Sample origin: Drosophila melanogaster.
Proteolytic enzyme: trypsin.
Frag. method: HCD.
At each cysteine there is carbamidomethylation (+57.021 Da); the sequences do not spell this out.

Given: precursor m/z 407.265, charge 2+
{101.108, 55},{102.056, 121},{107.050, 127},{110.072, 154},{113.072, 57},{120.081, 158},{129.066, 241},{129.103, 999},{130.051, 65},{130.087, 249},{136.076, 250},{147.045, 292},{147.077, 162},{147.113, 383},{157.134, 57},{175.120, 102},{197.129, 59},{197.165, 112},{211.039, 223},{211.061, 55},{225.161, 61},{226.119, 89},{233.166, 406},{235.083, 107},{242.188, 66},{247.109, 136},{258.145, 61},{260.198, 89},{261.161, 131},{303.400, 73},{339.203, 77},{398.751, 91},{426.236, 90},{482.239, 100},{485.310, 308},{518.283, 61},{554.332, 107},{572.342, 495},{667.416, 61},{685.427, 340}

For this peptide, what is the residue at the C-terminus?
Lysine (K).

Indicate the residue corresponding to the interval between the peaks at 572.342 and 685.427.
The residue mass of leucine or isoleucine (L/I) is 113.084, which matches the gap of 113.085.

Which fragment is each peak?
147.113 = y1 +K, 260.198 = y2 +L, 485.310 = y5 +PGA, 572.342 = y6 +S, 685.427 = y7 +L, 242.188 = b2 +KL, 554.332 = b6, 667.416 = b7 +L, 129.103 = y1-H2O, 130.087 = y1-NH3, 225.161 = b2-NH3, 101.108 = a1, 398.751 = p-NH3^2+, 226.119 = int PGA, 339.203 = int PGAL

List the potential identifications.
KLSPGALK
Est. probability: 99%

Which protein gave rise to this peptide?
Uncharacterized protein (BcDNA:RE21592, A0A0B4KI23), residues 112 to 119; number of other genes with the same peptide: 1.

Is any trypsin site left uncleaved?
The count is 1, after K1.

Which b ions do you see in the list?
b2, b6 and b7.